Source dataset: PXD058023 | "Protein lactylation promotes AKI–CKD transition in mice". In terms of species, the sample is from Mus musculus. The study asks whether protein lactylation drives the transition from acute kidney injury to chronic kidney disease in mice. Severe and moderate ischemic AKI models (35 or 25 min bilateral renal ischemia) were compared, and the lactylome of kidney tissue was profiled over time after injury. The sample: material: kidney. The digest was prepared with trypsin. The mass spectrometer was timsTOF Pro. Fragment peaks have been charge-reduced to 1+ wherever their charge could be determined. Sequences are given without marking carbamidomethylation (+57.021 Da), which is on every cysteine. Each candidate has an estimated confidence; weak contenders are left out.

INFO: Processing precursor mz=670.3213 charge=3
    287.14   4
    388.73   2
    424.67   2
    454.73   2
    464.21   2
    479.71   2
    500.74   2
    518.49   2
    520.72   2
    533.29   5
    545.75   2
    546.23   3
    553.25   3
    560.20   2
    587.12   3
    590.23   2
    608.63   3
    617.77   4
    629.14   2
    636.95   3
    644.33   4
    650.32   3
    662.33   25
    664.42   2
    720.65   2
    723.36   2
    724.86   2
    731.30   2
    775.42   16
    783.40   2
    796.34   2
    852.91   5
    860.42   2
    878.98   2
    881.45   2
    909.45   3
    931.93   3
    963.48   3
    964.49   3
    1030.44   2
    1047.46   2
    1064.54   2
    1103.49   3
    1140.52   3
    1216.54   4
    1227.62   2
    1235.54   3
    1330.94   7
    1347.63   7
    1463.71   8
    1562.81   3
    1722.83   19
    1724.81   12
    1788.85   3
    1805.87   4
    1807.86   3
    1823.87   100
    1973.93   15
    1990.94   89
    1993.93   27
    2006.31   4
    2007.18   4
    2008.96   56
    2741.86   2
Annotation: 533.29: y4; 662.33: y5 +E; 775.42: y6 +L; 963.48: y8 +GM; 1064.54: y9 +T; 1227.62: y10 +Y; 1463.71: y12 +VH; 1562.81: y13 +V; 1722.83: y14 +C; 1823.87: y15 +T; 608.63: y15+++; 287.14: b3 +GQT; 546.23: b5 +CV; 1103.49: b10; 617.77: b11++ +M; 1347.63: b12 +L; 796.34: b14++ +ED; 931.93: b16++ +GK[hydroxyisobutyryl]; 644.33: y5-H2O; 723.36: y12-H2O++; 852.91: y14-H2O++; 1805.87: y15-H2O; 464.21: b8-H2O++; 1216.54: b11-H2O; 2008.96: parent
Call: GQTCVVHYTGMLEDGK[hydroxyisobutyryl]K
Confidence: probable
Modifications: hydroxyisobutyrylation on K16
Share of listed intensity explained: 55%
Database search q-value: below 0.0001
Source protein: Peptidyl-prolyl cis-trans isomerase FKBP1A (Fkbp1a, P26883)
Location: 20-36
Protein's organism: Mus musculus
Measured neutral mass: 2007.942 Da
Order not fixed by the main ion series: G1-Q2, V6-H7, G15-K16